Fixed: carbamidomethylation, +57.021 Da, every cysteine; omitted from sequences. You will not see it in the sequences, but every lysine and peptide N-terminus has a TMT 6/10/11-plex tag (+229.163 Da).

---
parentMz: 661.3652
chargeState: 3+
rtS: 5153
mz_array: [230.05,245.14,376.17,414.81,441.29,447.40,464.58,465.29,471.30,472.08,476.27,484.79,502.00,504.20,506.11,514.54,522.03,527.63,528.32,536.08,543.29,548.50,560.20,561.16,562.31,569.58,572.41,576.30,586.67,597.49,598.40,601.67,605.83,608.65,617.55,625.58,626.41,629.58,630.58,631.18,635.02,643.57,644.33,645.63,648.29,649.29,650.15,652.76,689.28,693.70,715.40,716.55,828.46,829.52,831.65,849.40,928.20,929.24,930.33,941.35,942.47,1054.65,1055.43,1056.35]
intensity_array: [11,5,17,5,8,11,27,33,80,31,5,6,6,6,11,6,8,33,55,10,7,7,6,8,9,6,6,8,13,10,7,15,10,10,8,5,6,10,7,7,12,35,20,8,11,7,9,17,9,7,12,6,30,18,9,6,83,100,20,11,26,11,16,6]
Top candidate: IIAMGLLLPFSDCFR (prob. 0.99)
Modifications: only the fixed ones
Theoretical neutral mass: 1981.0732 Da
Error: +0.3 ppm
Protein: Formin-2 (FMN2, Q9NZ56)
Organism: Homo sapiens
Residues whose order the peaks leave open: I1-G5, S11-R15
Explained peaks: 928.20 (y7) | 464.58 (y7^2) | 715.40 (b5) | 828.46 (b6) | 471.30 (b7^2) | 1054.65 (b8) | 528.32 (b8^2) | 576.30 (b9^2) | 650.15 (b10^2) | 716.55 (b5+i) | 829.52 (b6+i)

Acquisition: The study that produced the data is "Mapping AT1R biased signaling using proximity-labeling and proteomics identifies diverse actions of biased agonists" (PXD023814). Sample: Homo sapiens. Recorded for this sample: material: cells (streptavidin-enriched proximity-labeled proteins); genotype: doxycycline-inducible AT1R-APEX overexpression; extract: biotin-streptavidin enrichment; method: TMT multiplexed labeling, Orbitrap. The digesting enzyme was trypsin. Fragmentation was carried out by CID. Fragment tolerance: 0.5 m/z.